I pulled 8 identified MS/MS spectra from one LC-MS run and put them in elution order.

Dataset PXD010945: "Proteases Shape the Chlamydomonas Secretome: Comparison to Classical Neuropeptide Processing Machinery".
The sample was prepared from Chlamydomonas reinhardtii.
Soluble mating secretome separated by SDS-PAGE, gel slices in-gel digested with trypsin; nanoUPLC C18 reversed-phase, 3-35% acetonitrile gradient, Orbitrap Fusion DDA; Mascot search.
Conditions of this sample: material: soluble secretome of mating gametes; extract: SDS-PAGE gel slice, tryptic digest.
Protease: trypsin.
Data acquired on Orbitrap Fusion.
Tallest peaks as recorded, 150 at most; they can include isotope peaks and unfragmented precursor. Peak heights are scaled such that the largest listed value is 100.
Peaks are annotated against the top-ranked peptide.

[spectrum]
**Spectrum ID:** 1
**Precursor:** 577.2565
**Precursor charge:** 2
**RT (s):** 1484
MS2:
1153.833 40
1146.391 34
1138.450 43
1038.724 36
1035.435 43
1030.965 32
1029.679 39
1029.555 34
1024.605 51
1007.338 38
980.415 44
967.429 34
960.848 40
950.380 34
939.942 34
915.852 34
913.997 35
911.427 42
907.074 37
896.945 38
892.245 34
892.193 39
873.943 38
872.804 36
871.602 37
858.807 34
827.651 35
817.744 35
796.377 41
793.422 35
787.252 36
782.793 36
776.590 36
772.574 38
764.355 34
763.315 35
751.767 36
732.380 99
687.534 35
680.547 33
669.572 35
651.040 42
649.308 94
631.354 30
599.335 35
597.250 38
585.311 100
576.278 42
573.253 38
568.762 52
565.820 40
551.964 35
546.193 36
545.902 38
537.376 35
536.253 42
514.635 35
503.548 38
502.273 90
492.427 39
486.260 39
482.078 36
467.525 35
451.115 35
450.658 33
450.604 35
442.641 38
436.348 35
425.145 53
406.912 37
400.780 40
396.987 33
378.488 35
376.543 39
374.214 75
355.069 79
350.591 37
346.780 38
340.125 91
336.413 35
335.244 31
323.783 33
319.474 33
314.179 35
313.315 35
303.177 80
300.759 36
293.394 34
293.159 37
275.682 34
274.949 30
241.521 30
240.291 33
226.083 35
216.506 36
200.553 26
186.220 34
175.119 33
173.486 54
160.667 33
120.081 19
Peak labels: 175.12 (y1 +R) | 303.18 (y3 +GA) | 374.21 (y4 +A) | 502.27 (y5 +Q) | 649.31 (y6 +M[Oxidation]) | 796.38 (y7 +F) | 585.31 (y6-CH4SO) | 732.38 (y7-CH4SO) | 226.08 (b2-H2O) | 340.13 (b3-H2O) | 120.08 (imm. F)
Best candidate: ENNFM[Oxidation]QAGAR - 0.90
Calculated mass: 1152.4982 Da | Explained intensity: 18% | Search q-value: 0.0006

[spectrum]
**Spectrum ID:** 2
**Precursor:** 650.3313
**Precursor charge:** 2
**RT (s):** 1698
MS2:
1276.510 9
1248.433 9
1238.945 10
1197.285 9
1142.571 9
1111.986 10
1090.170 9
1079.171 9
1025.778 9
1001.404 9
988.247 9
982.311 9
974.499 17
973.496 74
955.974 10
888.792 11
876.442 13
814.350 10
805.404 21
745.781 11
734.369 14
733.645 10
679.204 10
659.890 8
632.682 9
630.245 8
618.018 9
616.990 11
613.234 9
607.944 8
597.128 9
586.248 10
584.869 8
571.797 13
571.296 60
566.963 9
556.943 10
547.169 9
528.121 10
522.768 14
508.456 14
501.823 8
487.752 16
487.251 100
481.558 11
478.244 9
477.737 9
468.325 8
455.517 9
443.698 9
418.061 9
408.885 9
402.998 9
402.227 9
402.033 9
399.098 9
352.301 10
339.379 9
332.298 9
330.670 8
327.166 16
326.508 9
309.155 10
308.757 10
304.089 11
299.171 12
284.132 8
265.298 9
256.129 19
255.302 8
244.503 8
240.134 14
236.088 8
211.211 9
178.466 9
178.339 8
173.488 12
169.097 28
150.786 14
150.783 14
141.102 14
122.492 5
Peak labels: 734.37 (y8) | 805.40 (y9 +A) | 876.44 (y10 +A) | 973.50 (y11 +P) | 487.25 (y11(2+)) | 522.77 (y12(2+) +A) | 571.30 (y13(2+) +P) | 256.13 (b3 +SAP) | 327.17 (b4 +A) | 478.24 (y11-H2O(2+)) | 309.16 (b4-H2O) | 299.17 (a4) | 240.13 (int. APA) | 487.75 (y11(2+) M+1) | 571.80 (y13(2+) M+1) | 974.50 (y11 M+1)
Best candidate: SAPAPAASSAAAAEK - 0.90
Calculated mass: 1298.6466 Da | Explained intensity: 40% | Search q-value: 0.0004 | Protein match: Uncharacterized protein (CHLRE_06g249750v5, A0A2K3DLW7)

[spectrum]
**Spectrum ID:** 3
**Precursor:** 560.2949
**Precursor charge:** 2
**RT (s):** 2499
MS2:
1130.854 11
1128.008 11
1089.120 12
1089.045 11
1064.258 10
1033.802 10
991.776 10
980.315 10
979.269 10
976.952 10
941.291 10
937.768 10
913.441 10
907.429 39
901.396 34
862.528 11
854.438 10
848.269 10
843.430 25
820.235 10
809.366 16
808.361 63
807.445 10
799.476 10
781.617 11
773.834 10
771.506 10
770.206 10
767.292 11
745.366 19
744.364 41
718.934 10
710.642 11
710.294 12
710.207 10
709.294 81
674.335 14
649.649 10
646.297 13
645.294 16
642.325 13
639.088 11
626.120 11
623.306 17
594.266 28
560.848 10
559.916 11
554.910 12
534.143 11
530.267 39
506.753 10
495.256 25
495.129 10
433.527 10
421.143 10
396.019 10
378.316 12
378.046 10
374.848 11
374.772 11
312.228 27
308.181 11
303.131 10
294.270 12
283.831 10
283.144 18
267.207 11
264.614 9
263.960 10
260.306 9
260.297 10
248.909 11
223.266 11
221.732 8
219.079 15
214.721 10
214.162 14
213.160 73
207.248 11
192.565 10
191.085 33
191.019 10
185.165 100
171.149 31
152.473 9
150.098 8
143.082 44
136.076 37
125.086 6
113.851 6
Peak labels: 594.27 (y6) | 709.29 (y7 +D) | 808.36 (y8 +V) | 907.43 (y9 +V) | 213.16 (b2 +VL) | 312.23 (b3 +V) | 530.27 (y6-CH4SO) | 645.29 (y7-CH4SO) | 744.36 (y8-CH4SO) | 843.43 (y9-CH4SO) | 185.17 (a2) | 214.16 (b2 M+1) | 646.30 (y7-CH4SO M+1) | 710.29 (y7 M+1) | 745.37 (y8-CH4SO M+1) | 809.37 (y8 M+1)
Best candidate: VLVVDGGASM[Oxidation]R - 0.90
Calculated mass: 1118.5754 Da | Explained intensity: 40% | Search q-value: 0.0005 | Protein match: 4-hydroxy-4-methyl-2-oxoglutarate aldolase (CHLRE_13g578150v5, A0A2K3D0A3)

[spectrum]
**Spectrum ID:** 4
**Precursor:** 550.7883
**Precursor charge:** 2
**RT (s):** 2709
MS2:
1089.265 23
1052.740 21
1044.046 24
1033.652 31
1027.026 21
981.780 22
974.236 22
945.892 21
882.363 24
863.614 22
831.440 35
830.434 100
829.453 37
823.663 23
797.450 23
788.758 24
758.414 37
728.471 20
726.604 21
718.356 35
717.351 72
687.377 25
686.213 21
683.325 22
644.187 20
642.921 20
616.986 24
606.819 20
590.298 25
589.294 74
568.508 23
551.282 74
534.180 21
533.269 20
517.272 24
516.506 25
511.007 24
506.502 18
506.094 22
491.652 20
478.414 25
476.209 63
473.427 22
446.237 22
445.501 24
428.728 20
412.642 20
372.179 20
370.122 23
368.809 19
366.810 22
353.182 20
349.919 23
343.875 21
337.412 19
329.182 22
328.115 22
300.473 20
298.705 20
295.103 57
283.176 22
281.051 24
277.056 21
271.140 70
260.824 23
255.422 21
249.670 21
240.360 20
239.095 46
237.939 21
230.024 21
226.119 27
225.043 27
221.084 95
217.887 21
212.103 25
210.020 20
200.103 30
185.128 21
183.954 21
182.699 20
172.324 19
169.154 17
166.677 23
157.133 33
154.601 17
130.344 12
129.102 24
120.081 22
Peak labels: 476.21 (y4) | 589.29 (y5 +L) | 717.35 (y6 +Q) | 830.43 (y7 +L) | 271.14 (b3 +AAQ) | 590.30 (y5 M+1) | 718.36 (y6 M+1) | 831.44 (y7 M+1)
Best candidate: AAQLQLGEDR - 0.90
Calculated mass: 1099.5622 Da | Explained intensity: 19% | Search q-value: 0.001 | Protein match: B30.2/SPRY domain-containing protein (CHLRE_16g670250v5, A0A2K3CUA1)

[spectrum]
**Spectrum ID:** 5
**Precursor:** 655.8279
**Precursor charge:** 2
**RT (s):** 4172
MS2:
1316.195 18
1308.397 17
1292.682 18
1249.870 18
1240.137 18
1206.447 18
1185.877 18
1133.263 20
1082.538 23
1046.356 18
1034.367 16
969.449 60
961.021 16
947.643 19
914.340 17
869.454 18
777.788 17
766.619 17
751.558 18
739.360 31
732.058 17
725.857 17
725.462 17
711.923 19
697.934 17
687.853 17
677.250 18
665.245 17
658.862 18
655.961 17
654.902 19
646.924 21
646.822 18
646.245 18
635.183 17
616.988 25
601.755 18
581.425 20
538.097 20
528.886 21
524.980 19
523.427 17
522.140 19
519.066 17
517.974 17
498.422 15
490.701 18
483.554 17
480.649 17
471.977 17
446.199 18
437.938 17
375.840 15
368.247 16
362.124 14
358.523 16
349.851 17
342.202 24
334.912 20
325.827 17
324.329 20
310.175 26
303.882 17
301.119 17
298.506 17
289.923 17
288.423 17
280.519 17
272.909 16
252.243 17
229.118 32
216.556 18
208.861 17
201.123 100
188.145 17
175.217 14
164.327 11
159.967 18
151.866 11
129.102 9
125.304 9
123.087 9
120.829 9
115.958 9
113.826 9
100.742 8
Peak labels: 310.18 (y2 +KY) | 739.36 (y7) | 969.45 (y9 +TE) | 1082.54 (y10 +I) | 229.12 (b2 +DI) | 342.20 (b3 +I) | 201.12 (a2) | 646.82 (prec-H2O(2+))
Best candidate: DIITEGDGTVKY - 0.90
Calculated mass: 1309.6402 Da | Explained intensity: 19% | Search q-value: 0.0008

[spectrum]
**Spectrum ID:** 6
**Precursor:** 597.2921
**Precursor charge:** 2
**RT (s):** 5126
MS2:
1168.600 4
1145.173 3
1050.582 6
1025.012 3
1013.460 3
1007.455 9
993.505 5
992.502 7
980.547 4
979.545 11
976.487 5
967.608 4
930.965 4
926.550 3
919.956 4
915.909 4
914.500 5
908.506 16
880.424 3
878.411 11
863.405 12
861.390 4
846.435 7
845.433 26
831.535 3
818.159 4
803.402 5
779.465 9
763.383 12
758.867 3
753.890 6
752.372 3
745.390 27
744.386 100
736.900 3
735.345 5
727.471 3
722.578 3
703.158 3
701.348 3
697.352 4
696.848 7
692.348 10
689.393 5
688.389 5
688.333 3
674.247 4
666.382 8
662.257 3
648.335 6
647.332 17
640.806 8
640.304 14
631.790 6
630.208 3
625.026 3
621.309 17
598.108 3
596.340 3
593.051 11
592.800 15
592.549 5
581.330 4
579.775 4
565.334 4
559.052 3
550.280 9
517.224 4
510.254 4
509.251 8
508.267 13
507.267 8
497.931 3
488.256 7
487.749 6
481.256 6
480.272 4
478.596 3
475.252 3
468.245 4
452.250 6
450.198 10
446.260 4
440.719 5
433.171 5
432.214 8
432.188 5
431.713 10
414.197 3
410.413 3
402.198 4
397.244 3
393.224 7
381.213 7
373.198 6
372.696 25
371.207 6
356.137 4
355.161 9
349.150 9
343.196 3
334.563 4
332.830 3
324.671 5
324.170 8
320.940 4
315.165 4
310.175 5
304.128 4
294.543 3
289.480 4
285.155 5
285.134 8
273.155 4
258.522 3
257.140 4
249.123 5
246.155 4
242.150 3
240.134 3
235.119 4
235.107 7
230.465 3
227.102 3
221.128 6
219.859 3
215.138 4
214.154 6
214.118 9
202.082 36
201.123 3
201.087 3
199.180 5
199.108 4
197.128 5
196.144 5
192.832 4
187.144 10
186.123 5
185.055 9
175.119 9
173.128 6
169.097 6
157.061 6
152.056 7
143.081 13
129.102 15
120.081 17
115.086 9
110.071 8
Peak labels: 175.12 (y1 +R) | 550.28 (y4 +PMF) | 647.33 (y5 +P) | 324.17 (y5(2+)) | 744.39 (y6 +P) | 372.70 (y6(2+)) | 845.43 (y7 +T) | 992.50 (y8 +F) | 202.08 (b2 +SN) | 349.15 (b3 +F) | 450.20 (b4 +T) | 487.75 (y8-H2O(2+)) | 185.06 (b2-NH3) | 432.19 (b4-H2O) | 433.17 (b4-NH3) | 120.08 (imm. F) | 324.67 (y5(2+) M+1) | 373.20 (y6(2+) M+1) | 648.34 (y5 M+1) | 745.39 (y6 M+1) | 846.44 (y7 M+1) | 993.51 (y8 M+1)
Best candidate: SNFTPPPMFR - 0.99
Calculated mass: 1192.5699 Da | Explained intensity: 33% | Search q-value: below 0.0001 | Protein match: uracil phosphoribosyltransferase (CHLRE_11g467778v5, A0A2K3D7Z5)

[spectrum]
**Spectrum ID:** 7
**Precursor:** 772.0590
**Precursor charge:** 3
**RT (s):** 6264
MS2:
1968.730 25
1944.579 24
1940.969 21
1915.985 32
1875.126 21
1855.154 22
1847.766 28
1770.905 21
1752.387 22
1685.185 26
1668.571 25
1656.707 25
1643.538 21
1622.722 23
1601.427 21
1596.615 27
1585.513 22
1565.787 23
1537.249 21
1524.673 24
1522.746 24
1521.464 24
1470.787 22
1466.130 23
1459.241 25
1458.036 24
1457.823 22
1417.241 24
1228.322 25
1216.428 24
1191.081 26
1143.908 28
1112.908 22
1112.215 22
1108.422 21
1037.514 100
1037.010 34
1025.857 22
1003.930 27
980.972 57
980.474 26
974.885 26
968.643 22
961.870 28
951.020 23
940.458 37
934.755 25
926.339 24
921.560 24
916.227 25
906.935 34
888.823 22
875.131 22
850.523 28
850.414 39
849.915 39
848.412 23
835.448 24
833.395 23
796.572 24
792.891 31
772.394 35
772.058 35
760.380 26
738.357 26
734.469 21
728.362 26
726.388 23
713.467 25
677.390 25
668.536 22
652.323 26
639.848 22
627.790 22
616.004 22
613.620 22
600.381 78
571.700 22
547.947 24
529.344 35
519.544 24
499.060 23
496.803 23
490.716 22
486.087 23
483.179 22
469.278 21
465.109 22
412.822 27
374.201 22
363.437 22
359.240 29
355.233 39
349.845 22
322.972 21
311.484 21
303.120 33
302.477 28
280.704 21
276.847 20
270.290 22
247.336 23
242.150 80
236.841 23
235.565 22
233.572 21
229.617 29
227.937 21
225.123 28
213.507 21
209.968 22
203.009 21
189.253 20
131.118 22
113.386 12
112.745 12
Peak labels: 359.24 (y3 +LAR) | 529.34 (y5 +GL) | 600.38 (y6 +A) | 713.47 (y7 +I) | 850.52 (y8 +H) | 921.56 (y9 +A) | 496.80 (y10(2+) +A) | 792.89 (y16(2+)) | 849.92 (y17(2+) +N) | 906.94 (y18(2+) +N) | 980.47 (y19(2+) +F) | 1037.01 (y20(2+) +L) | 242.15 (b2 +LQ) | 355.23 (b3 +L) | 225.12 (b2-NH3) | 772.06 (prec(3+)) | 772.39 (prec(3+) M+1) | 850.41 (y17(2+) M+1) | 980.97 (y19(2+) M+1)
Best candidate: LQLFNNM[Oxidation]SGDEGAAHIAGLLAR - 0.99
Calculated mass: 2313.1536 Da | Explained intensity: 23% | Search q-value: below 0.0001 | Protein match: Uncharacterized protein (CHLRE_11g479250v5, A0A2K3D8J9)

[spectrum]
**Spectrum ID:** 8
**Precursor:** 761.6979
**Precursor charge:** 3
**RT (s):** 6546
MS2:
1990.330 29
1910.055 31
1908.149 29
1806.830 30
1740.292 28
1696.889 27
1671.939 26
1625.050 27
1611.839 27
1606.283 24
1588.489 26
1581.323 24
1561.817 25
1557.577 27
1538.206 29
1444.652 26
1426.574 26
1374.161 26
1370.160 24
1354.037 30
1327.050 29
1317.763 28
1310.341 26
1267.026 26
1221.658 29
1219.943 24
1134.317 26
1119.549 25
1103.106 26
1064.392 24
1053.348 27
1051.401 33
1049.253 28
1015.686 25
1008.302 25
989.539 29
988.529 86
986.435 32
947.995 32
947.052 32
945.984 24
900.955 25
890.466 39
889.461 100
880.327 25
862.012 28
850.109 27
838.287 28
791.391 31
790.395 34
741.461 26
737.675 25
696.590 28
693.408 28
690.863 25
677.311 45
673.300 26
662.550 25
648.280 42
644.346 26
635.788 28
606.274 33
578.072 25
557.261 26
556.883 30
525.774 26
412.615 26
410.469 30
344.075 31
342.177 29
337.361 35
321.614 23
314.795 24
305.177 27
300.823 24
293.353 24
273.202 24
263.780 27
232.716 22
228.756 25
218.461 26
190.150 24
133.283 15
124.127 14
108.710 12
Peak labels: 606.27 (y5) | 677.31 (y6 +A) | 790.40 (y7 +I) | 889.46 (y8 +V) | 988.53 (y9 +V) | 838.29 (b7-NH3) | 1051.40 (b9-NH3) | 791.39 (y7 M+1) | 890.47 (y8 M+1) | 989.54 (y9 M+1)
Best candidate: YEDNFDAVNNLVVIAQDTDK - 0.90
Calculated mass: 2282.0703 Da | Explained intensity: 19% | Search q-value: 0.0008 | Protein match: Oxygen-evolving enhancer protein 2, chloroplastic (PSBP, P11471)